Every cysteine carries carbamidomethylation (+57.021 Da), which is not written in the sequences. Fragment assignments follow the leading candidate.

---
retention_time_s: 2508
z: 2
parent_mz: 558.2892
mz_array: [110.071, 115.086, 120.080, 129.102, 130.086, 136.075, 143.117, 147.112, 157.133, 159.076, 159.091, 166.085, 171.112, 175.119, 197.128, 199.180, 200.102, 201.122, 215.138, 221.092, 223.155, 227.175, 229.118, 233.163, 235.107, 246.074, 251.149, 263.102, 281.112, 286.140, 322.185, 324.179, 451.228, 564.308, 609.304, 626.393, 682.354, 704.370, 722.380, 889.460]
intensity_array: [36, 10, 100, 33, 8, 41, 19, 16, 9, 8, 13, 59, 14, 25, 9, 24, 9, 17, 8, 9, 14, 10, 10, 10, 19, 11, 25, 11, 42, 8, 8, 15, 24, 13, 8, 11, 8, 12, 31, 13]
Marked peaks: 166.085 (y1 +F) | 281.112 (y2 +D) | 251.149 (b2 +HL) | 322.185 (b3 +A) | 451.228 (b4 +E) | 564.308 (b5 +I) | 722.380 (b7 +TG) | 263.102 (y2-18) | 324.179 (b6-18^2) | 704.370 (b7-18) | 223.155 (a2) | 143.117 (int(GI-28)) | 159.076 (int(TG)) | 171.112 (int(GI)) | 197.128 (int(IT-18)) | 201.122 (int(ID-28)) | 215.138 (int(IT)) | 229.118 (int(ID)) | 286.140 (int(GID)) | 110.071 (imm. H) | 120.080 (imm. F)
Possible peptides: {"HLAEITGIDF": 0.99}
Chemical formula: C51H78N12O16
Intensity explained: 63%
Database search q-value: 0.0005
Specificity: one end was not made by the enzyme
Order not shown by the fragments: H1-L2, T6-G7

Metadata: Proteins were cut into peptides with trypsin. Acquisition details: instrument Orbitrap Exploris 480, fragmentation HCD.